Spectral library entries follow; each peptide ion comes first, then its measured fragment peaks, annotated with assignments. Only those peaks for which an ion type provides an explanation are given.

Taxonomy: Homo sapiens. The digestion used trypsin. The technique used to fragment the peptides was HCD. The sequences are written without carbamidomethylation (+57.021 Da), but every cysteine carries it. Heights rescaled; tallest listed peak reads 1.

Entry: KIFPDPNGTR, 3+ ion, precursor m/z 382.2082
120.0811|0.21 immonium F
158.0926|0.11 y(1)-17
175.1190|0.27 y(1)
212.1029|0.16 int. PN
213.0871|0.58 int. PD
224.1759|0.09 b(2)-18
242.1857|0.09 b(2)
264.1324|0.39 y(5)-17^2
272.6455|0.63 y(5)^2
333.1880|0.87 y(3)
360.1552|0.37 int. FPD
361.2595|0.24 a(3)
371.2443|0.25 b(3)-18
372.2260|0.17 b(3)-17
389.2545|0.94 b(3)
430.2042|0.40 y(4)-17
447.2310|1.00 y(4)
526.2733|0.08 y(5)-18
527.2576|0.65 y(5)-17
544.2842|0.91 y(5)
601.3344|0.73 b(5)
Est. probability: 99%

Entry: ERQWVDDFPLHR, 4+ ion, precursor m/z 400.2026
110.0716|0.09 immonium H
120.0810|0.82 immonium F
159.0917|0.32 immonium W
175.1190|0.38 y(1)
203.0663|0.07 int. DD-28
231.0613|0.18 int. DD
268.1401|0.11 b(2)-18
269.1231|0.09 b(2)-17
286.1493|0.11 b(2)
295.1507|0.06 y(2)-17
312.1772|0.20 y(2)
330.1289|0.06 int. VDD
396.1991|0.09 b(3)-18
414.2092|0.13 b(3)
425.2614|0.22 y(3)
505.2879|0.06 y(4)-17
522.3146|1.00 y(4)
572.2927|0.16 a(4)
582.2776|0.17 b(4)-18
600.2894|0.28 b(4)
669.3851|0.11 y(5)
Est. probability: 99%

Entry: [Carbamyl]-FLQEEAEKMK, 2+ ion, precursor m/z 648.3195
101.0713|0.41 immonium Q
102.0553|0.10 immonium E
120.0811|1.00 immonium F
129.1024|0.93 y(1)-18
130.0862|0.20 y(1)-17
147.1128|0.43 y(1)
163.0866|0.90 a(1)
191.0814|0.99 b(1)
201.0873|0.06 int. EA
242.1490|0.21 int. LQ
278.1529|0.22 y(2)
304.1640|0.26 b(2)
371.1931|0.07 int. LQE
406.2478|0.23 y(3)
487.7343|0.27 y(8)-18^2
553.2784|0.11 y(9)^2
606.3246|0.12 y(5)
735.3616|0.22 y(6)
846.3883|0.11 y(7)-18
864.4131|0.52 y(7)
975.4370|0.26 y(8)-17
992.4583|0.29 y(8)
Est. probability: 99%

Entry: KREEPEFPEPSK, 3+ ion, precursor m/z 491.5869
120.0818|0.31 immonium F
129.1032|0.17 y(1)-18
130.0873|0.09 y(1)-17
147.1138|0.14 y(1)
185.0923|0.05 int. PS
199.1092|0.18 int. EP-28
216.1355|0.06 y(2)-18
227.1041|0.30 int. EP
234.1464|0.13 y(2)
268.1784|0.06 b(2)-17
279.1517|0.12 y(5)^2
312.1632|0.06 b(5)-17^2
313.1893|0.18 y(3)-18
320.6768|0.05 b(5)^2
331.1999|1.00 y(3)
374.1741|0.09 int. PEF
385.1991|0.07 b(6)^2
442.2328|0.12 y(4)-18
458.7329|0.05 b(7)^2
460.2447|0.05 y(4)
515.2976|0.06 a(4)
526.2646|0.10 b(4)-17
543.2925|0.22 b(4)
557.2967|0.53 y(5)
640.3440|0.05 b(5)
704.3660|0.17 y(6)
741.3942|0.06 a(6)
752.3640|0.11 b(6)-17
769.3892|0.29 b(6)
888.4620|0.07 a(7)
916.4598|0.10 b(7)
Est. probability: 99%